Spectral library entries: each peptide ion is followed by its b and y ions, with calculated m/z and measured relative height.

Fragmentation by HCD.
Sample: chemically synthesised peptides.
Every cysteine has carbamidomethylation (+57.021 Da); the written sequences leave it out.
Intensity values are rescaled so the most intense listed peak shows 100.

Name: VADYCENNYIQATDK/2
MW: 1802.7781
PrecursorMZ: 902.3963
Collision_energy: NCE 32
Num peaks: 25
147.11 17 y1
171.11 31 b2
262.14 31 y2
286.14 100 b3
363.19 42 y3
434.22 65 y4
449.20 8 b4
562.28 68 y5
609.23 4 b5
675.37 53 y6
678.30 6 y11++
738.28 4 b6
759.83 1 y12++
838.43 33 y7
852.32 2 b7
952.47 24 y8
966.36 3 b8
1066.52 44 y9
1129.43 9 b9
1195.56 51 y10
1242.51 1 b10
1355.59 44 y11
1518.65 10 y12
1633.68 9 y13
1704.72 2 y14

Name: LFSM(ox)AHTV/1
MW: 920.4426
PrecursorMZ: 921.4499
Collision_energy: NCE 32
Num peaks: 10
261.16 13 b2
348.19 17 b3
356.19 100 y3
427.23 23 y4
495.23 8 b4
566.26 15 b5
574.27 10 y5
661.30 25 y6
703.32 55 b6
804.37 35 b7

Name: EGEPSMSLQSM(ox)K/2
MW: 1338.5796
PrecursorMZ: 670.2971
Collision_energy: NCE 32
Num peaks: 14
147.11 10 y1
187.07 21 b2
294.15 6 y2
316.11 11 b3
381.18 26 y3
420.70 2 y7++
500.20 2 b5
509.24 11 y4
512.74 100 y9++
622.32 12 y5
709.35 37 y6
840.40 29 y7
927.43 40 y8
1024.48 64 y9

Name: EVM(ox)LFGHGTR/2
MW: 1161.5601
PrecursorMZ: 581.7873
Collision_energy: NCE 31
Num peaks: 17
175.12 13 y1
229.12 16 b2
264.14 2 y5++
276.17 4 y2
333.19 27 y3
337.67 10 y6++
376.15 24 b3
394.21 9 y7++
467.73 39 y8++
470.25 20 y4
489.24 5 b4
517.27 11 y9++
527.27 100 y5
674.34 98 y6
787.42 61 y7
830.39 1 b7
934.46 21 y8

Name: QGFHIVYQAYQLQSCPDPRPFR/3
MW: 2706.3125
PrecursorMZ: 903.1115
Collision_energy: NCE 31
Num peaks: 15
175.12 3 y1
186.09 1 b2
333.16 2 b3
336.70 100 y5++
419.24 5 y3
470.21 3 b4
566.27 6 y9++
583.30 2 b5
672.39 35 y5
682.37 1 b6
931.95 2 y15++
1013.48 6 y16++
1063.02 10 y17++
1119.56 5 y18++
1188.09 1 y19++

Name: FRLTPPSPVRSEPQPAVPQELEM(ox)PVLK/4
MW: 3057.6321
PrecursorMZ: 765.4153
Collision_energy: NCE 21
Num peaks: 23
147.11 2 y1
456.32 3 y4
531.62 5 b14+++
563.97 7 b15+++
587.65 15 b16+++
600.32 100 y10++
603.35 2 y5
620.68 6 b17+++
649.85 4 y11++
684.38 2 b12++
732.40 4 y6
733.90 2 y13++
738.73 1 b20+++
796.93 28 b14++
797.93 11 y14++
845.48 3 y7
880.98 23 b16++
881.47 23 y24+++
930.51 90 b17++
974.52 4 y8
1102.58 1 y9
1107.59 2 b20++
1199.63 22 y10

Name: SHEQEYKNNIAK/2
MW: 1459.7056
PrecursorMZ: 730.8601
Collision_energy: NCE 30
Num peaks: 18
147.11 7 y1
218.15 26 y2
225.10 100 b2
354.14 43 b3
445.28 7 y4
482.20 8 b4
611.24 21 b5
618.81 8 y10++
622.29 7 b10++
687.34 19 y11++
774.31 21 b6
850.48 7 y7
902.40 7 b7
979.52 9 y8
1107.58 18 y9
1130.49 6 b9
1236.62 36 y10
1243.57 7 b10

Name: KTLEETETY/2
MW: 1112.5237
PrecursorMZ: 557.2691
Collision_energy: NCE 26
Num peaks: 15
182.08 100 y1
230.15 3 b2
283.13 70 y2
343.23 4 b3
412.17 3 y3
416.21 3 b7++
466.73 12 b8++
472.28 9 b4
513.22 3 y4
601.32 15 b5
642.26 2 y5
702.37 15 b6
771.30 1 y6
831.41 80 b7
932.46 89 b8

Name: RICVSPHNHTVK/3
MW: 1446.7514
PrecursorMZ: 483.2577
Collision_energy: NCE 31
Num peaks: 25
147.11 100 y1
215.62 14 b3++
246.18 29 y2
270.19 10 b2
308.67 37 b5++
347.23 14 y3
368.20 15 y6++
416.72 38 y7++
425.72 59 b7++
430.22 55 b3
460.24 5 y8++
482.74 48 b8++
484.29 16 y4
529.29 58 b4
551.27 67 b9++
598.33 70 y5
601.80 60 b10++
616.32 93 b5
651.33 37 b11++
713.38 3 b6
735.39 32 y6
832.44 40 y7
850.44 25 b7
919.47 7 y8
964.48 30 b8

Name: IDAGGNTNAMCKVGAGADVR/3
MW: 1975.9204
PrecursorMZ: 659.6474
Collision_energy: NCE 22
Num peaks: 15
229.12 35 b2
274.19 29 y2
300.16 12 b3
516.77 6 y10++
517.27 12 y5
582.29 6 y11++
645.33 29 y7
666.81 12 b13++
725.35 18 y14++
782.37 12 y15++
810.88 18 y16++
839.39 53 y17++
852.38 12 b18++
874.91 100 y18++
932.43 53 y19++

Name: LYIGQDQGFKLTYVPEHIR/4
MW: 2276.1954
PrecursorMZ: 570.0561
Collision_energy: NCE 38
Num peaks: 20
175.12 20 y1
213.13 2 y3++
277.15 17 b2
288.20 5 y2
326.18 23 y5++
425.26 16 y3
457.25 1 y7++
554.30 11 y4
628.36 2 y10++
632.34 1 b11++
651.36 100 y5
730.41 2 y12++
750.43 13 y6
794.44 4 y13++
851.95 3 y14++
913.49 14 y7
944.49 8 y16++
1014.54 15 y8
1127.62 12 y9
1255.72 3 y10

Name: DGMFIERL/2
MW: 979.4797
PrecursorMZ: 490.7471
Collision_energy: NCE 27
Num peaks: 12
132.10 7 y1
173.06 5 b2
288.20 6 y2
304.10 30 b3
339.20 9 y5++
404.72 6 y6++
417.25 30 y3
451.16 8 b4
530.33 61 y4
677.40 100 y5
808.44 6 y6
849.39 2 b7